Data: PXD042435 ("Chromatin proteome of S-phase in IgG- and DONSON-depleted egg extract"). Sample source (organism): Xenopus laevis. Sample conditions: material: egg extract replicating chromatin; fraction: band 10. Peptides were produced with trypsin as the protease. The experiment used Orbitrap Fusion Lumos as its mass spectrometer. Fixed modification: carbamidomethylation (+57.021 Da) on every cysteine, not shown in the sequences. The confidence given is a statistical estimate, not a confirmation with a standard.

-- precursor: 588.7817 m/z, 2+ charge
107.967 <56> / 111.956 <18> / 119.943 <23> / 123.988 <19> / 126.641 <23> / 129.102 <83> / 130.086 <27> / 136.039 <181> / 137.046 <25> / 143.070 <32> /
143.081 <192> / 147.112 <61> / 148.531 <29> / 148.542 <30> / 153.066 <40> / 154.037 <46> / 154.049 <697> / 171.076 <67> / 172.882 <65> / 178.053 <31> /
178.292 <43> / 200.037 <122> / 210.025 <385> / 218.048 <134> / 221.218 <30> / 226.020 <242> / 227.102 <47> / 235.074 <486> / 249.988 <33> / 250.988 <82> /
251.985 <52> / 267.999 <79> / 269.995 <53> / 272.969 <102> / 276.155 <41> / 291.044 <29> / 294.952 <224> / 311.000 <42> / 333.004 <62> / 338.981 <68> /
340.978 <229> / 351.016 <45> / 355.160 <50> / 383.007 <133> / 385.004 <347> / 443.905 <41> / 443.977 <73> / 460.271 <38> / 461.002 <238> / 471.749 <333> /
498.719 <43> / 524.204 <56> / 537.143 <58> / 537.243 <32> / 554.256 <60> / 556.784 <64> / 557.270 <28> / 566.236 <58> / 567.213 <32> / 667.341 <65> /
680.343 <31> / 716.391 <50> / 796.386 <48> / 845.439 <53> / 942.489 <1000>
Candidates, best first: {"SM[+15.9949]PEQQALEK": "50%", "SM[+15.9949]PEQQAIEK": "50%"}
I/L variants: identical fragment masses.
Observed mass: 1175.549 Da
Annotation (best match): 942.489: y8; 235.074: b2; 471.749: y8++; 129.102: y1-H2O; 171.076: b2-CH4SO; 667.341: internal PEQQAL; 556.784: precursor-CH4SO++; 147.112: y1; 554.256: internal PEQQA; 845.439: y7; 355.160: internal PEQ; 716.391: y6; 276.155: y2; 460.271: y4; 130.086: y1-NH3